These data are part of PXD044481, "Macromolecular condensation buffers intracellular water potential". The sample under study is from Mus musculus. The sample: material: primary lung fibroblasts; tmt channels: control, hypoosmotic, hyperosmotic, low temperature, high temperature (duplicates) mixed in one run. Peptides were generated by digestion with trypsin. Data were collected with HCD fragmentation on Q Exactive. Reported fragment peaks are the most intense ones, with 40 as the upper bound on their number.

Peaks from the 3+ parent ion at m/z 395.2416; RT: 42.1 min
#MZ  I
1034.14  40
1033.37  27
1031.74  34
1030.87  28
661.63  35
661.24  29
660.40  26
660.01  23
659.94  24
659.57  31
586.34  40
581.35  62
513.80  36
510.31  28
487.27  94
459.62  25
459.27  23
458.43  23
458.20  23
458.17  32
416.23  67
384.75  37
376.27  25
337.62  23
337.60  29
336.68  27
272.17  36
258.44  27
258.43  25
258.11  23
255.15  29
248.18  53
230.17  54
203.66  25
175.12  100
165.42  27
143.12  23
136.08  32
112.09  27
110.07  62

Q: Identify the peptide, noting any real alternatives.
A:
1) [TMT6plex]-GEAVAVRPR, 99%

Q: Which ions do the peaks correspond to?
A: 175.12 is y1; 487.27 is b3; 416.23 is b2; 581.35 is y5-NH3; 230.17 is tag ion; 586.34 is b4; 384.75 is y7 2+; 272.17 is y2; 255.15 is y2-NH3; 510.31 is y4-NH3; 112.09 is immonium R-NH3; 459.27 is a3

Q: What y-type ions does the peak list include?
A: y1, y2 and y7.

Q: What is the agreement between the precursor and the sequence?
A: Referenced to the computed m/z of 395.2418, the error is -0.5 ppm.

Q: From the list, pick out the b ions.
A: b2, b3 and b4.

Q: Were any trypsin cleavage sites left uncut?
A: None present.